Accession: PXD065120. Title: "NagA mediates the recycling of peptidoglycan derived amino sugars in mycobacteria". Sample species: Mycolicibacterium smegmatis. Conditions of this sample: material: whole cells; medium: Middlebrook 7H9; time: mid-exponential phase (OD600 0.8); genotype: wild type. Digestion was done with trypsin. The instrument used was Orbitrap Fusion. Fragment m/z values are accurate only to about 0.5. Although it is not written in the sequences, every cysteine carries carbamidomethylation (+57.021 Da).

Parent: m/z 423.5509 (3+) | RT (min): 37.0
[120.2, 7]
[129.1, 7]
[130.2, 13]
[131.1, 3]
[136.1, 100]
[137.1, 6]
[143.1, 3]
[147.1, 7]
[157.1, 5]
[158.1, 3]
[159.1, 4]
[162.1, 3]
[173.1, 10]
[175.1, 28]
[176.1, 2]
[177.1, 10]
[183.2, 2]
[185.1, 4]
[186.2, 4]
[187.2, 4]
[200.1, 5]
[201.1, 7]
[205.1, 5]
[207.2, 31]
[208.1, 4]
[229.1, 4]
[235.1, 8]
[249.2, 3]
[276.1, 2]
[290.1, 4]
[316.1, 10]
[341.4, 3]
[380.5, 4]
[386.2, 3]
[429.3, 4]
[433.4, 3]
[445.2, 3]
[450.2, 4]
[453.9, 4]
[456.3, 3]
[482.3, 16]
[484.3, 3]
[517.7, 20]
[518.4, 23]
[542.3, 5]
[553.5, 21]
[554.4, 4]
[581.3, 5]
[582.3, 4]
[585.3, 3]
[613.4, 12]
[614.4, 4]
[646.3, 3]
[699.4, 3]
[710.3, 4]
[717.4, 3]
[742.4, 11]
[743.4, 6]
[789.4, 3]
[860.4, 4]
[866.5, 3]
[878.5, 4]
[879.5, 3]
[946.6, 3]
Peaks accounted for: 175.1 -> y1, 290.1 -> y2, 453.9 -> y7^2, 482.3 -> y8^2, 517.7 -> y9^2, 553.5 -> y10^2, 235.1 -> b2, 710.3 -> b7, 613.4 -> y5-NH3, 742.4 -> y6-NH3, 207.2 -> a2, 316.1 -> y5^2 or y8-H2O^3, 120.2 -> imm F, 136.1 -> imm Y, 614.4 -> y5-NH3 isotope, 743.4 -> y6-NH3 isotope
First choice: YAAGFEALRDR
Confidence: confident, 99%
Other possibilities: none close
PTMs: none; Formula: C56H85N17O17; Error: -0.1 ppm; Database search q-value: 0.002; Source protein: Methylmalonyl-CoA mutase small subunit (mutA, A0QX35); Species: Mycolicibacterium smegmatis; Measured neutral mass: 1267.631 Da